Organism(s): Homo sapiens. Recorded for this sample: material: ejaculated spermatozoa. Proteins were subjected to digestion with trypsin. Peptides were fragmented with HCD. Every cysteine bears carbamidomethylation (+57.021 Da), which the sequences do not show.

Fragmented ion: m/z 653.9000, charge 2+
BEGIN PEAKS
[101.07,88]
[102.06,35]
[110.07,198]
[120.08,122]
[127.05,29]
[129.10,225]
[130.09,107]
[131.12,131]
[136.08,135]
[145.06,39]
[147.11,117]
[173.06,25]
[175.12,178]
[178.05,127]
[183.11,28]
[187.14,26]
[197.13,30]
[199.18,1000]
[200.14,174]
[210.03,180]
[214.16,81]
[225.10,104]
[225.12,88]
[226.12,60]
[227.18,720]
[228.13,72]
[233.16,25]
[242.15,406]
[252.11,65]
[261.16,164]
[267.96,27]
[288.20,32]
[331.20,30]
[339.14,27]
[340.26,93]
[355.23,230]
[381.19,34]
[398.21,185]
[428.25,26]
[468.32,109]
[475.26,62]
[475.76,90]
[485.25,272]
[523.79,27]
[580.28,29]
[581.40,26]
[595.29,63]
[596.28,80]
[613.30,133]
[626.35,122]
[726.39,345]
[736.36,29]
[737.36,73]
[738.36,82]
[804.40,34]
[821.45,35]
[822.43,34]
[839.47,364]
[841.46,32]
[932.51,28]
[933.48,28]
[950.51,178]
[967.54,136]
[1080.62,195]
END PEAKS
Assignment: IIIQILQSHNK - 90%
Chemical formula: C59H103N17O16
Calculated mass: 1305.7769 Da
Taxon: Homo sapiens
Fragment annotation: 147.11 [y1], 261.16 [y2], 398.21 [y3], 485.25 [y4], 613.30 [y5], 726.39 [y6], 839.47 [y7], 967.54 [y8], 1080.62 [y9], 227.18 [b2], 340.26 [b3], 468.32 [b4], 581.40 [b5], 129.10 [y1-H2O], 130.09 [y1-NH3], 381.19 [y3-NH3], 595.29 [y5-H2O], 596.28 [y5-NH3], 950.51 [y8-NH3], 475.26 [y8-H2O²⁺], 475.76 [y8-NH3²⁺], 199.18 [a2], 214.16 [int(IQ-CO)], 225.10 [int(SH)], 242.15 [int(IQ)], 252.11 [int(HN)], 339.14 [int(SHN)], 355.23 [int(IIQ)], 101.07 [Q immonium], 110.07 [H immonium]